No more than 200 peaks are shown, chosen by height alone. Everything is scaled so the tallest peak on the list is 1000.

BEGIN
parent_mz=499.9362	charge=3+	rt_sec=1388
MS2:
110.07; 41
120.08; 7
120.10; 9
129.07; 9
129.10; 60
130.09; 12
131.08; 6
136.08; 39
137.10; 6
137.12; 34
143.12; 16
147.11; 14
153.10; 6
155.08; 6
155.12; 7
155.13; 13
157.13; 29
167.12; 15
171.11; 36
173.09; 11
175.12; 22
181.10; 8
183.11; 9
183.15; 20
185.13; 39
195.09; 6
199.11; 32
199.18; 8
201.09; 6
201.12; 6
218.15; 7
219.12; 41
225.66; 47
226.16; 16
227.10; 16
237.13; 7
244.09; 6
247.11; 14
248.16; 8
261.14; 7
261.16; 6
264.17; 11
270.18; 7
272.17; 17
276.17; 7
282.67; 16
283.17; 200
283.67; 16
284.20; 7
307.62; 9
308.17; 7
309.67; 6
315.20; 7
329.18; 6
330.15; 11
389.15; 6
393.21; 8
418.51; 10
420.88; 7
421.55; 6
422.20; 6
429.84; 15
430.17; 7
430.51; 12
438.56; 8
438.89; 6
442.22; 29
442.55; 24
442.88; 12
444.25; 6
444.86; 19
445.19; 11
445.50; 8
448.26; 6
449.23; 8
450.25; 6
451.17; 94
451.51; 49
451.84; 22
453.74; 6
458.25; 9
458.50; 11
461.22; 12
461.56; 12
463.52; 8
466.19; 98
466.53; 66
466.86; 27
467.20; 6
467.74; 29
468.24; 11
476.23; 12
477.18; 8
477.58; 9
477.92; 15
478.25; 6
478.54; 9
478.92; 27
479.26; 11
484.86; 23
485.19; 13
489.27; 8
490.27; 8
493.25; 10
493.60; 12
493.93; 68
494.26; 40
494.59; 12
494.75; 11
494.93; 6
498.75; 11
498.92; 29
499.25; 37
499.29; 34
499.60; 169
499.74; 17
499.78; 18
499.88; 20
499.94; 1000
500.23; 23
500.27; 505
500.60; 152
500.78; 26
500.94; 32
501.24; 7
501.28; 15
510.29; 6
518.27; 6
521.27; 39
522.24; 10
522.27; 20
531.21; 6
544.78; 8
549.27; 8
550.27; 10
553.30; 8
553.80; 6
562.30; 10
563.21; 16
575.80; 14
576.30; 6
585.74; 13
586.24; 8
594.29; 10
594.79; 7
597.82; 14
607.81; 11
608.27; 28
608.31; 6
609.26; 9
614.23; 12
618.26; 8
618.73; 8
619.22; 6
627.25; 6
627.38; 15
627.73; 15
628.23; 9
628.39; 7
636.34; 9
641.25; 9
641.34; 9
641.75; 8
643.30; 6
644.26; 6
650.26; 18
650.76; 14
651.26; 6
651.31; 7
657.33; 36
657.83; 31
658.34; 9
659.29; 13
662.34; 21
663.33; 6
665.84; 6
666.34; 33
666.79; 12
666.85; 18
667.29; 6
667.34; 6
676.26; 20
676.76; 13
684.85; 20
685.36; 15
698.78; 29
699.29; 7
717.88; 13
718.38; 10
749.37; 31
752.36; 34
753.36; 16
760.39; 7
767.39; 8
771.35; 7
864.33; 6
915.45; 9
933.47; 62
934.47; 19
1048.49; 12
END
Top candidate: R(+10.01)PEQPISDDR(+10.01)VR(+10.01) (99%)
Theoretical neutral mass: 1496.7838 Da
Precursor mass error: +2.0 ppm
Intensity explained: 50%
Bond coverage: 10 of 11
Source protein: LD20423p (Dmel\CG9641, Q9VQJ6)
Position in protein: 200-211
Observed mass: 1496.787 Da
Annotated peaks:
167.12 y1-H2O
185.13 y1
225.66 y3²⁺
226.16 y3²⁺ isotope
261.14 b4²⁺
264.17 b2
283.17 y4²⁺
283.67 y4²⁺ isotope
284.20 y2
309.67 b5²⁺
393.21 b3
489.27 y8²⁺
493.93 p-H2O³⁺
494.26 p-H2O³⁺ isotope
494.59 p-H2O³⁺ 2nd isotope
494.93 p-H2O³⁺ 3rd isotope
499.94 p³⁺
500.27 p³⁺ isotope
500.60 p³⁺ 2nd isotope
500.94 p³⁺ 3rd isotope
521.27 b4
522.27 b4 isotope
544.78 y9-NH3²⁺
553.30 y9²⁺
553.80 y9²⁺ isotope
607.81 b10²⁺
608.31 b10²⁺ isotope
657.33 b11²⁺
657.83 b11²⁺ isotope
658.34 b11²⁺ 2nd isotope
662.34 y5-H2O
663.33 y5-NH3
666.34 y11²⁺
666.85 y11²⁺ isotope
767.39 y6
915.45 b8-H2O
933.47 b8
934.47 b8 isotope
1048.49 b9

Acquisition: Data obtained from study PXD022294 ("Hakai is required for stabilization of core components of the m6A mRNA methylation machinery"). In terms of species, the sample is from Drosophila melanogaster. The sample: strain: S2R+; material: cells; silac mix: Hakai knockdown (heavy) vs lacZ control knockdown (light), forward. Digest: trypsin. Spectra from Q Exactive Plus, fragmentation method HCD.